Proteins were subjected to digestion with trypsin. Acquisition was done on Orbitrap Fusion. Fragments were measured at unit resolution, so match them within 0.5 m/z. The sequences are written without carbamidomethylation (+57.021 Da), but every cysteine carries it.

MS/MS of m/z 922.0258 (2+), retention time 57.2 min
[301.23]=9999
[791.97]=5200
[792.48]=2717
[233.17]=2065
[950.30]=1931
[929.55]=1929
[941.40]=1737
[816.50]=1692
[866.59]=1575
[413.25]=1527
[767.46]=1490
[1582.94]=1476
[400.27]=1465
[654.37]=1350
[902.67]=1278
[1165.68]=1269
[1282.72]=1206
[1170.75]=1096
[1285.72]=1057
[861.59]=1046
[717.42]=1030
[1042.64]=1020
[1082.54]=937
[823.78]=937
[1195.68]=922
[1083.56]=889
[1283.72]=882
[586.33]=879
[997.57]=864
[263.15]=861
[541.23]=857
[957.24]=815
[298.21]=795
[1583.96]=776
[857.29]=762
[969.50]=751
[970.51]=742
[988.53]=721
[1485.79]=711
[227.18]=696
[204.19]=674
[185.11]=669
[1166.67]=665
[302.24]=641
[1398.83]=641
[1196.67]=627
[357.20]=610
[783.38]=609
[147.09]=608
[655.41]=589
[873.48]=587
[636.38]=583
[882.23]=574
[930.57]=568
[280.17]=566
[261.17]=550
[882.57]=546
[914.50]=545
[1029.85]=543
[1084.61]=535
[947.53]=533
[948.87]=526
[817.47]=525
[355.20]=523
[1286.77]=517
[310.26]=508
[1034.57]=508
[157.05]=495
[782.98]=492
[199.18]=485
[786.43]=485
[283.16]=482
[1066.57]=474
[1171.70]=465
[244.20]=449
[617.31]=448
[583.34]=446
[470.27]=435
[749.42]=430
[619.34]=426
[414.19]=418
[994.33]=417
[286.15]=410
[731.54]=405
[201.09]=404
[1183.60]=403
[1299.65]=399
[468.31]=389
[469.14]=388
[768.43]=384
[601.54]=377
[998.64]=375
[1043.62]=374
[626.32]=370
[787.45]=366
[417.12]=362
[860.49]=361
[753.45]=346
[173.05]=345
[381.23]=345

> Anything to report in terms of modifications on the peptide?
None.

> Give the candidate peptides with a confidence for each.
FIPSLDQLIVMSVVPGK
Estimated confidence: near certain, 99%

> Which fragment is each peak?
147.09,y1
204.19,y2
233.17,a2
261.17,b2
283.16,y3-H2O
301.23,y3
400.27,y4
586.33,y6
717.42,y7
783.38,b7-H2O
791.97,y15^2+
816.50,y8
817.47,y8 isotope
914.50,b8
929.55,y9
930.57,y9 isotope
1042.64,y10
1043.62,y10 isotope
1170.75,y11
1171.70,y11 isotope
1285.72,y12
1286.77,y12 isotope
1398.83,y13
1485.79,y14
1582.94,y15
1583.96,y15 isotope